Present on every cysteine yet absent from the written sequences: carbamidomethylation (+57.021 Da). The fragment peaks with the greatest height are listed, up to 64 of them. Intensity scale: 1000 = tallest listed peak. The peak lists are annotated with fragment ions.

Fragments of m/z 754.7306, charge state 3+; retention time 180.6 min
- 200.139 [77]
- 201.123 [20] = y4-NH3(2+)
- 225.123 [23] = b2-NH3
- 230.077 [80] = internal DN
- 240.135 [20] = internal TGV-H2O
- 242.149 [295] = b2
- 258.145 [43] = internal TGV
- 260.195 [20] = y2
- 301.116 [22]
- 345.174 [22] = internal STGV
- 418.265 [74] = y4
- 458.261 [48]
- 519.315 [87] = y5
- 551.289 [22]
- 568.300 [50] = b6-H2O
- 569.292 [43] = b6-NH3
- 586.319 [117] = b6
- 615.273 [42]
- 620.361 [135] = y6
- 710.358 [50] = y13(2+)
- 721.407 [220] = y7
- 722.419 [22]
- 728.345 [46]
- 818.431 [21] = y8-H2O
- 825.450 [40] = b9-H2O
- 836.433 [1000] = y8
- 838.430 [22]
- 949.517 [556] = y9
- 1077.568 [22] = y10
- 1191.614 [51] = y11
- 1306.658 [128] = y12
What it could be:
  LQSTGVLGSIDNQIDTTTGTLK - 65%
  LQSTGVLGSLDNQIDTTTGTLK - 30%
Leucine and isoleucine cannot be told apart here.
Measured neutral mass: 2261.170 Da

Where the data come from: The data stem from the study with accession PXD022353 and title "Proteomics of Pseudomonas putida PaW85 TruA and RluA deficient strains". Sampled organism(s): Pseudomonas putida KT2440. The sample: strain: PaW85 (KT2440 isogenic); material: whole cells; genotype: wild type; medium: M9 glucose + casamino acids; time: mid-log phase. Digest: trypsin. Spectra were acquired on LTQ Orbitrap XL.